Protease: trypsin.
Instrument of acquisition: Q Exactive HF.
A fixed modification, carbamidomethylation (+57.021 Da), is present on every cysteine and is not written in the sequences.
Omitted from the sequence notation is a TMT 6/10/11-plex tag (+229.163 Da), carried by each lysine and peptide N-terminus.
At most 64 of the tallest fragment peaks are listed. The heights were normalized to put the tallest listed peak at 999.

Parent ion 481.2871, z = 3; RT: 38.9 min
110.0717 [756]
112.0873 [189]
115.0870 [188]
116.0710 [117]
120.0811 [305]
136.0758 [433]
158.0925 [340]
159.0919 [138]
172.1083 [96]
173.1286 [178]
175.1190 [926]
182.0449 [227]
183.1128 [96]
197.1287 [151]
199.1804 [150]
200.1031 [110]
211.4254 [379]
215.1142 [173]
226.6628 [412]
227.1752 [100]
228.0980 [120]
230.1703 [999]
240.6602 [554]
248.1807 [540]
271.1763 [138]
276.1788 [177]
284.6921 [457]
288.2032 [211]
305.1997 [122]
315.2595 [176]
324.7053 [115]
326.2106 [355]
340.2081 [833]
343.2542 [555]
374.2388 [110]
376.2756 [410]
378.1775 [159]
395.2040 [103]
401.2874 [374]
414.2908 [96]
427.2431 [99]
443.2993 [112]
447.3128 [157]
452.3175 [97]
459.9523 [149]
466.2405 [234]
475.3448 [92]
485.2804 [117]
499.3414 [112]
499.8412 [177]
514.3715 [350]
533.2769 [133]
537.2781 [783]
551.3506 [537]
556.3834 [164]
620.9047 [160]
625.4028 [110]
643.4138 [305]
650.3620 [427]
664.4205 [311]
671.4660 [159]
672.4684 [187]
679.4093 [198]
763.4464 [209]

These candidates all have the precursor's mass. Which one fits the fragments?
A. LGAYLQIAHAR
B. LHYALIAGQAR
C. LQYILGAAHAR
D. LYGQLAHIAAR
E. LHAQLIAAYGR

(E)
Per candidate, the matched b and y ions number 2 for A, 3 for B, 2 for C, 2 for D and 12 for E.

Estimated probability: 0.99
Assigned peaks: 175.1190 [y1] | 395.2040 [y3] | 466.2405 [y4] | 537.2781 [y5] | 650.3620 [y6] | 763.4464 [y7] | 343.2542 [b1] | 240.6602 [b2^2+] | 551.3506 [b3] | 276.1788 [b3^2+] | 679.4093 [b4] | 340.2081 [b4^2+] | 158.0925 [y1-NH3] | 215.1142 [y2-NH3] | 378.1775 [y3-NH3] | 315.2595 [a1] | 452.3175 [a2] | 172.1083 [internal AQ-CO] | 199.1804 [internal LI-CO] | 200.1031 [internal AQ] | 227.1752 [internal LI] | 110.0717 [Imm-H] | 112.0873 [Imm-R-NH3] | 136.0758 [Imm-Y] | 230.1703 [tag ion]